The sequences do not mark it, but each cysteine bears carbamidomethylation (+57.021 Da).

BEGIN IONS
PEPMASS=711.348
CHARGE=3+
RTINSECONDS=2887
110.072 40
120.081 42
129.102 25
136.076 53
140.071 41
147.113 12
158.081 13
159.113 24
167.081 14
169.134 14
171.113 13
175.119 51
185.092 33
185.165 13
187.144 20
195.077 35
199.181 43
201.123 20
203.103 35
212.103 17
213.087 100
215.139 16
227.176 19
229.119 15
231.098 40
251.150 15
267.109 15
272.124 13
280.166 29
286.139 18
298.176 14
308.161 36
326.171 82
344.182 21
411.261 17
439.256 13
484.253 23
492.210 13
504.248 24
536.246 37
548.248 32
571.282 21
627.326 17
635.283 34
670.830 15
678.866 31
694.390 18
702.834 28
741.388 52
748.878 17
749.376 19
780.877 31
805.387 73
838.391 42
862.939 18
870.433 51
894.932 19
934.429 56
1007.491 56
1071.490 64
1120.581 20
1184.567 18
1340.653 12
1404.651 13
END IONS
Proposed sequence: ETLLN(deam)GVGYLHEGLSPM(ox)ER (probable, 95%)
Modified residues: deamidation on N5 and oxidation on M17; Formula: C92H146N24O32S; Calculated mass: 2131.0256 Da; Bond coverage: 12 of 18; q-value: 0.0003; Protein match: U5 small nuclear ribonucleoprotein 200 kDa helicase (SNRNP200, O75643); Residues: 1611-1629; Protein's organism: Homo sapiens
Peak identities: 110.072 imm(H), 136.076 imm(Y), 167.081 internal SP-H2O, 171.113 internal GL, 175.119 y1, 185.092 internal SP, 187.144 internal TL-CO, 199.181 internal LL-CO, 201.123 internal LS, 203.103 a2, 213.087 b2-H2O, 215.139 internal TL, 227.176 internal LL, 229.119 internal LN(deam), 231.098 b2, 251.150 internal LH, 267.109 internal HE, 272.124 internal N(deam)GV, 280.166 internal LSP-H2O, 286.139 internal LN(deam)G, 298.176 internal LSP, 326.171 b3-H2O, 344.182 b3, 439.256 b4-H2O, 484.253 y4-CH4SO, 504.248 y9-CH4SO 2+, 536.246 y9 2+, 548.248 y4, 571.282 y5-CH4SO, 635.283 y5, 670.830 y12-CH4SO 2+, 702.834 y12 2+, 741.388 y7-CH4SO, 748.878 y14-CH4SO 2+, 749.376 b14 2+, 780.877 y14 2+, 805.387 y7, 838.391 y15 2+, 862.939 y16-CH4SO 2+, 870.433 y8-CH4SO, 894.932 y16 2+, 934.429 y8, 1007.491 y9-CH4SO, 1071.490 y9, 1120.581 y10-CH4SO, 1184.567 y10, 1340.653 y12-CH4SO, 1404.651 y12

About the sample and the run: Sample conditions: material: SDS-PAGE gel band of immunoprecipitate; treatment: immunoprecipitation with monoclonal antibody; extract: antibody pull-down, in-gel digest. Digest: trypsin. MS/MS fragmentation: HCD.